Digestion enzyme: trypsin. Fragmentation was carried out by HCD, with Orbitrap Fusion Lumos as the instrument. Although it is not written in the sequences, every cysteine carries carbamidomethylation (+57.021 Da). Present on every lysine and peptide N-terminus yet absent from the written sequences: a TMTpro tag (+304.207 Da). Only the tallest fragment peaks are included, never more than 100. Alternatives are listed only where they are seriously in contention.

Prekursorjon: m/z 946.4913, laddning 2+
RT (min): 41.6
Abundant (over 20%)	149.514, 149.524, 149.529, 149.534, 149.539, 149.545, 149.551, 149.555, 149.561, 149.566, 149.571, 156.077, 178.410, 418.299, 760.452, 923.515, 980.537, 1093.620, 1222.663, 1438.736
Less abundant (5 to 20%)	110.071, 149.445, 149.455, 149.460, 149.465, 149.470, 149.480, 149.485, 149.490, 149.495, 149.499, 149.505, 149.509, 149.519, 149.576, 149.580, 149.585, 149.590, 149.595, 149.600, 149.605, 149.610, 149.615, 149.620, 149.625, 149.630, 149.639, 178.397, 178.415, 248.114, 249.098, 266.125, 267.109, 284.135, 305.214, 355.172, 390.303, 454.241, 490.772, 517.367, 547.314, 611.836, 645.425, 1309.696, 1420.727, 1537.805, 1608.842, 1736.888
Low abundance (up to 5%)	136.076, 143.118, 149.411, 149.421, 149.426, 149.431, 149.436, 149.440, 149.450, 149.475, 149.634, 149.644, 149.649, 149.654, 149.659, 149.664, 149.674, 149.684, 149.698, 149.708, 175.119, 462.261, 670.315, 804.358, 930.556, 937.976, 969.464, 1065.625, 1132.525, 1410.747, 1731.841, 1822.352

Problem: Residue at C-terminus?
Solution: Histidine, written H.

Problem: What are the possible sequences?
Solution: LVQDYGLESEVAQH
Confidence: 99%
Other candidates: n/a

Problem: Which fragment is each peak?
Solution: {"H immonium": 110.071, "Y immonium": 136.076, "y1": 156.077, "y2-H2O": 266.125, "y2-NH3": 267.109, "y2": 284.135, "tag ion": 305.214, "y3": 355.172, "a1": 390.303, "b1": 418.299, "y4": 454.241, "b2": 517.367, "b3": 645.425, "y6": 670.315, "b4": 760.452, "b5": 923.515, "precursor-NH3++": 937.976, "y9": 969.464, "b6": 980.537, "a7": 1065.625, "b7": 1093.620, "y10": 1132.525, "b8": 1222.663, "b9": 1309.696, "a10": 1410.747, "b10-H2O": 1420.727, "b10": 1438.736, "b11": 1537.805, "b12": 1608.842, "b13": 1736.888}

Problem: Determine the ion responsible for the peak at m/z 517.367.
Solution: The peak at m/z 517.367 is assigned to b2, which represents the first 2 residues (LV), charge 1+.

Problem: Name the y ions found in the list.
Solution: y1, y2, y3, y4, y6, y9 and y10.